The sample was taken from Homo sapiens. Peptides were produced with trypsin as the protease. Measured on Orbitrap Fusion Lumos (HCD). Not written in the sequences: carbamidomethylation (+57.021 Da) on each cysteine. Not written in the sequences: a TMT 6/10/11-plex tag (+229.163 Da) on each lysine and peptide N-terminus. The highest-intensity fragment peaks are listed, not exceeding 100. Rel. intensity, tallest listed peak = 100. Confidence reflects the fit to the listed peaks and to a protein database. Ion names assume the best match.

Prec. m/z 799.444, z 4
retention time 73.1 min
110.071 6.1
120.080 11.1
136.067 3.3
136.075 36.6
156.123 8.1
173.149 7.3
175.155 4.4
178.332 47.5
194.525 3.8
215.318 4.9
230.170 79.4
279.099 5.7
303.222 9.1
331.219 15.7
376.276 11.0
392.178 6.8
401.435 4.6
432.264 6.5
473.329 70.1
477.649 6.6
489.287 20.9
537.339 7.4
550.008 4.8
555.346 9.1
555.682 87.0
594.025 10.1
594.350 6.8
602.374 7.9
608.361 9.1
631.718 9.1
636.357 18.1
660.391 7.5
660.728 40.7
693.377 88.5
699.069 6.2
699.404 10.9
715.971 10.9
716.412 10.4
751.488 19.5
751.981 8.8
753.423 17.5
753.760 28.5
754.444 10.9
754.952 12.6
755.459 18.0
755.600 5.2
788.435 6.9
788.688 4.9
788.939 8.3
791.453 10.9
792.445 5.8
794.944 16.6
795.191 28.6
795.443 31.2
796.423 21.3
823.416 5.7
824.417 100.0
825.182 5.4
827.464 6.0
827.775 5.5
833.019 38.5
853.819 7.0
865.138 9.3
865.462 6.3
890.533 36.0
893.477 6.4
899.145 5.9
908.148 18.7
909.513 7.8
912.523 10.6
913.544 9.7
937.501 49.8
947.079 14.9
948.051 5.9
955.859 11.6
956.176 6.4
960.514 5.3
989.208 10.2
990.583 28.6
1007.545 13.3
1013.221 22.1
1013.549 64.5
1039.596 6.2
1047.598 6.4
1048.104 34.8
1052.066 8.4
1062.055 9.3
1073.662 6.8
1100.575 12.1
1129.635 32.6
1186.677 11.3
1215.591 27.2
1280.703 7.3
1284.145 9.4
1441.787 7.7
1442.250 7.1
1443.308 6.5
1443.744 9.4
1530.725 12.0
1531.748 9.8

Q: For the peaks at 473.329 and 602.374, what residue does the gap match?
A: A residue mass of 129.043, that of glutamate (E), matches the observed gap of 129.045.

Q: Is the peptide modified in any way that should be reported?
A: Modifications to report: none.

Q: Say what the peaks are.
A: 120.080 F immonium, 136.075 Y immonium, 230.170 tag ion, 279.099 int YD, 303.222 a1, 331.219 b1, 376.276 y1, 432.264 b2, 473.329 y2, 477.649 y6+++, 489.287 b3, 537.339 y5++, 555.682 y8+++, 594.025 y9+++, 602.374 y3, 608.361 a4, 631.718 y10+++, 636.357 b4, 660.728 y11+++, 693.377 b5, 699.069 y12+++, 699.404 y12+++ M+1, 715.971 y6++, 716.412 y4, 751.488 y7++, 753.423 y13+++, 753.760 y13+++ M+1, 794.944 precursor-H2O++++, 795.191 precursor-NH3++++, 795.443 precursor-NH3++++ M+1, 796.423 a6, 824.417 b6, 833.019 y8++, 853.819 y16+++, 865.138 b17+++, 890.533 y9++, 908.148 b18+++, 937.501 b7, 947.079 y10++, 990.583 y11++, 1039.596 y12-NH3++, 1048.104 y12++, 1073.662 y5, 1100.575 b8, 1129.635 y13++, 1215.591 b9, 1530.725 b12

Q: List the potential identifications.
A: TTGFGMIYDSLDYAKKNEPK (99%)

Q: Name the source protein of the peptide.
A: Small ribosomal subunit protein eS24 (RPS24, P62847), residues 69 to 88.

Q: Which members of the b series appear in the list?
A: b1, b2, b3, b4, b5, b6, b7, b8, b9, b12, b17 and b18.